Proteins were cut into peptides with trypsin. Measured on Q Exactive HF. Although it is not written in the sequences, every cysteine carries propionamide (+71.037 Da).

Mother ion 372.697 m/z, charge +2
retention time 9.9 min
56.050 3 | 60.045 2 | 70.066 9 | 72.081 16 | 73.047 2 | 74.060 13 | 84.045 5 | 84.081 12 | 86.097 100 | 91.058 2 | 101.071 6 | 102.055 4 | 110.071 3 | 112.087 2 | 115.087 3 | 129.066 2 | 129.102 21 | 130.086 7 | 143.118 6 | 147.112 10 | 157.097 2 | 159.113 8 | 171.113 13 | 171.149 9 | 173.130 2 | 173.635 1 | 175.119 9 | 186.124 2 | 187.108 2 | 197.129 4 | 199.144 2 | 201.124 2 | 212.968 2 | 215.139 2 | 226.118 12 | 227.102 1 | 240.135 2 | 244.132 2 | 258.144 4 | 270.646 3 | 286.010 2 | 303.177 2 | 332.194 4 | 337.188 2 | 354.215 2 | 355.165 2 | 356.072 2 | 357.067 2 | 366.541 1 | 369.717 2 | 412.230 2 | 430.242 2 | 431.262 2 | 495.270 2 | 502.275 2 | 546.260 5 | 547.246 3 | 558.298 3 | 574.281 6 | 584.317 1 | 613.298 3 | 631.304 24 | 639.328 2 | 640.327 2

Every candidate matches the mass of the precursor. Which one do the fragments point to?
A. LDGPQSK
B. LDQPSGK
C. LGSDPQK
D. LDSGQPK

Option C, LGSDPQK. b and y ions matched in the spectrum: 2 for A, 2 for B, 5 for C and 2 for D.

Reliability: 90%
Labelled peaks:
60.045: S immonium
70.066: P immonium
84.045: Q-17 immonium
84.081: K-17 immonium
86.097: L/I immonium
101.071: Q immonium
129.102: y1-18
130.086: y1-17
143.118: a2
147.112: y1
171.113: b2
226.118: int. PQ
240.135: b3-18
258.144: b3
354.215: y3-18
355.165: b4-18
574.281: y5
613.298: y6-18
631.304: y6